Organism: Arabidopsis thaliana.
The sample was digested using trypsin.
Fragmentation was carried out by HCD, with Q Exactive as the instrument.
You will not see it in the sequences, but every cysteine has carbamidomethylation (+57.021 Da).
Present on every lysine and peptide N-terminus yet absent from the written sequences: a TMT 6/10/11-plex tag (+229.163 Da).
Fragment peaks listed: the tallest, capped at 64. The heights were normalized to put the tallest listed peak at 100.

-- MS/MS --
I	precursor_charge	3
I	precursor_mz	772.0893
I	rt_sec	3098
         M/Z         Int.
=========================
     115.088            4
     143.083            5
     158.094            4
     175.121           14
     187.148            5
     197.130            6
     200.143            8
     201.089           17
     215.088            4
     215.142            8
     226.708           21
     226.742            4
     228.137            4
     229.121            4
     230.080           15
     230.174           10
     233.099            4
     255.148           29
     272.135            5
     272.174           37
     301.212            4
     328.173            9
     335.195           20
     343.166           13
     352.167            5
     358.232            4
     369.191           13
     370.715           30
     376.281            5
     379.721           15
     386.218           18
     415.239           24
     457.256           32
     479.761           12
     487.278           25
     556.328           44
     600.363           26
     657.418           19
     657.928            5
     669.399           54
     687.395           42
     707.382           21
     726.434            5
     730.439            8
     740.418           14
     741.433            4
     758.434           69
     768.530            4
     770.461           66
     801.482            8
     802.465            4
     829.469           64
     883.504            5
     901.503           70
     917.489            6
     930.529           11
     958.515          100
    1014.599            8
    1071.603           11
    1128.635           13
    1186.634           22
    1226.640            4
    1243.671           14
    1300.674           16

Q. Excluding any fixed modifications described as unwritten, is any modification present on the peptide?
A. No, there is none to report.

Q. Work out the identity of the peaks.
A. 175.121 is y1 +R, 272.174 is y2 +P, 386.218 is y3 +N, 457.256 is y4 +A, 556.328 is y5 +V, 770.461 is y7 +TI, 901.503 is y8 +M, 1014.599 is y9 +L, 1128.635 is y10 +N, 1243.671 is y11 +D, 301.212 is b1 +A, 358.232 is b2 +G, 487.278 is b3 +E, 600.363 is b4 +L, 687.395 is b5 +S, 758.434 is b6 +A, 829.469 is b7 +A, 958.515 is b8 +E, 1071.603 is b9 +I, 1186.634 is b10 +D, 1300.674 is b11 +N, 158.094 is y1-NH3, 255.148 is y2-NH3, 369.191 is y3-NH3, 883.504 is y8-H2O, 1226.640 is y11-NH3, 740.418 is b6-H2O, 730.439 is a6, 801.482 is a7, 930.529 is a8, 115.088 is int. AA-CO, 143.083 is int. AA, 187.148 is int. TI-CO, 197.130 is int. TI-H2O, 200.143 is int. NL-CO, 201.089 is int. AE, 215.088 is int. MT-H2O, 215.142 is int. TI, 228.137 is int. NL, 229.121 is int. ID, 230.080 is int. DN, 233.099 is int. MT, 343.166 is int. IDN, 230.174 is tag ion, 741.433 is b6-H2O 13C

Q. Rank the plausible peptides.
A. AGELSAAEIDNLMTIVANPR
ID confidence: very high, 99%
Not ruled out: none

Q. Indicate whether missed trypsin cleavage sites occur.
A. No.

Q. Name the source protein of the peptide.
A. Small ribosomal subunit protein uS13z/uS13y/uS13x (RPS18A, P34788), residues 56 to 75 (not unique: other genes encoding it, 2).

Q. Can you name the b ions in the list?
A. b1, b2, b3, b4, b5, b6, b7, b8, b9, b10 and b11.